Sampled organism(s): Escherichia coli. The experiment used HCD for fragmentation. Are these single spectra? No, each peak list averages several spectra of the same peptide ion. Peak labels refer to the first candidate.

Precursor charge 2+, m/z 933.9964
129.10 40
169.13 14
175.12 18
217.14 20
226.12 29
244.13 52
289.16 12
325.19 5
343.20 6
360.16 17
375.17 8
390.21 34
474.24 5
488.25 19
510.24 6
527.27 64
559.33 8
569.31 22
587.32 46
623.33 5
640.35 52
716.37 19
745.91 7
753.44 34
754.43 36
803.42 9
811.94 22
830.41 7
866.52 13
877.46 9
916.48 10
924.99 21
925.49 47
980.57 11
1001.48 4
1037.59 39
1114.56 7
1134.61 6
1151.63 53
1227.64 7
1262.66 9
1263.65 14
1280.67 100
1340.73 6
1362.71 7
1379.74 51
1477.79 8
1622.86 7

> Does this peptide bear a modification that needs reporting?
No, nothing to report.

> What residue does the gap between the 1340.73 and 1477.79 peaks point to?
Difference 137.06, in line with histidine (H) (residue mass 137.06).

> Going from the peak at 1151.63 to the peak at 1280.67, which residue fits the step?
The residue mass of glutamate (E) is 129.04, which matches the gap of 129.04.

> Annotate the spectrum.
y1 = 175.12, y2 = 289.16, y3 = 390.21, y4 = 527.27, y5 = 640.35, y6 = 753.44, y7 = 866.52, y8 = 980.57, y9 = 1037.59, y10 = 1151.63, y11 = 1280.67, y12 = 1379.74, y13++ = 754.43, y14 = 1622.86, y14++ = 811.94, y15++ = 877.46, b3 = 360.16, b4 = 488.25, b5 = 587.32, b6 = 716.37, b7 = 830.41, b9 = 1001.48, b10 = 1114.56, b11 = 1227.64, b12 = 1340.73, b13 = 1477.79, y4-NH3 = 510.24, y5-NH3 = 623.33, y10-NH3 = 1134.61, y11-H2O = 1262.66, y11-NH3 = 1263.65, y12-NH3 = 1362.71, y13-NH3++ = 745.91, y14-NH3++ = 803.42, b5-H2O = 569.31, a2 = 217.14, a5 = 559.33, p-H2O++ = 924.99, p-NH3++ = 925.49, int DK = 244.13, int DKV = 343.20, int MDK = 375.17, int MDKV = 474.24

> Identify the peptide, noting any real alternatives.
LMDKVENGNIILHTNR
Probability correct: 99%

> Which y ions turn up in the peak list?
y1, y2, y3, y4, y5, y6, y7, y8, y9, y10, y11, y12, y13, y14 and y15.

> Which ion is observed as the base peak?
That's y11 at m/z 1280.67, in other words the last 11 residues (ENGNIILHTNR), charge 1+.